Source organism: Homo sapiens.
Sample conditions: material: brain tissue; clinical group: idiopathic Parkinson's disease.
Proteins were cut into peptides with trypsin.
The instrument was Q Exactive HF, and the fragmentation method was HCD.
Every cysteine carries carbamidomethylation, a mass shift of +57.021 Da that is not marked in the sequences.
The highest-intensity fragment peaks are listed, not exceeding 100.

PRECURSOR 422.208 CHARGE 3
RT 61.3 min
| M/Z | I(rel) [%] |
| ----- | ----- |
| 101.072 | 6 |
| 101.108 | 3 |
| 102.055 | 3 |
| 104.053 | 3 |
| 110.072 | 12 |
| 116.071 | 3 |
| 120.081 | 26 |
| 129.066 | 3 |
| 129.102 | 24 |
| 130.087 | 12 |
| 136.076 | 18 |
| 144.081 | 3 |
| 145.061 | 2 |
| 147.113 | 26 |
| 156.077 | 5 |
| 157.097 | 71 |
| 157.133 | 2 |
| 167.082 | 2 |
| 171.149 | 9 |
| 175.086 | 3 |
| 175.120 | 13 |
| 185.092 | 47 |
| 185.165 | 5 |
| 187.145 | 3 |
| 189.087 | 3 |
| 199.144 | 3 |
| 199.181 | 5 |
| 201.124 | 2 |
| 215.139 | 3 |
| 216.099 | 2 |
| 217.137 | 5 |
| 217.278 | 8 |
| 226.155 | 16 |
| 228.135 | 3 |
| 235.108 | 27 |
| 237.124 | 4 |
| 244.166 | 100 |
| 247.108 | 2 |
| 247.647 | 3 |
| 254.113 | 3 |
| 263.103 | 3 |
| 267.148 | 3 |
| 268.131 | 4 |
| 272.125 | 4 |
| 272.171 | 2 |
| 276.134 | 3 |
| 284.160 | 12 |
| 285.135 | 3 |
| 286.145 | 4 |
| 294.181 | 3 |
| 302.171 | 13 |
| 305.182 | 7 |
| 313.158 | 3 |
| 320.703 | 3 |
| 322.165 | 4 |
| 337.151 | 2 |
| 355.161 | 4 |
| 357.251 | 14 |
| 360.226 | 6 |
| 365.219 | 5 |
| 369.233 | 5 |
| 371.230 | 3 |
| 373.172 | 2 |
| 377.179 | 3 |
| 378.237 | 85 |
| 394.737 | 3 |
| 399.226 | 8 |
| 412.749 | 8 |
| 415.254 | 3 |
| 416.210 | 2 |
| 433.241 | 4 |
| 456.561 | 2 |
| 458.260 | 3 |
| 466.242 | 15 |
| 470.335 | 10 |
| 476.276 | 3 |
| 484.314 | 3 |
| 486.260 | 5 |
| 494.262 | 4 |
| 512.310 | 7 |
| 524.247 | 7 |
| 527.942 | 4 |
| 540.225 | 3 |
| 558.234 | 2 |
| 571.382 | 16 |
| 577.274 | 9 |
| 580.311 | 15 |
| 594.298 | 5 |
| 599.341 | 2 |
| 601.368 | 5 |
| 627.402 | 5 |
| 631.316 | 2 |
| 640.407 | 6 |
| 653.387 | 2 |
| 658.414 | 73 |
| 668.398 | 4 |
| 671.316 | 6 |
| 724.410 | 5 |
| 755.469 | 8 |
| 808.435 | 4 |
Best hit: DGFHTLQYQR, high
Elemental formula: C56H81N17O17
Share of listed intensity explained: 13%
Protein: Disks large-associated protein 2 (DLGAP2, Q9P1A6)
Protein's organism: Homo sapiens
Measured neutral mass: 1263.602 Da
Order taken from the database: D1-H4, Y8-Q9
Fragment assignments: {"101.07": "immonium Q", "110.07": "immonium H", "120.08": "immonium F", "136.08": "immonium Y", "145.06": "a2", "175.12": "y1", "416.21": "prec-H2O+++", "466.24": "y3", "540.23": "b5-H2O", "558.23": "b5", "577.27": "y4-NH3", "594.30": "y4", "671.32": "b6", "808.44": "y6"}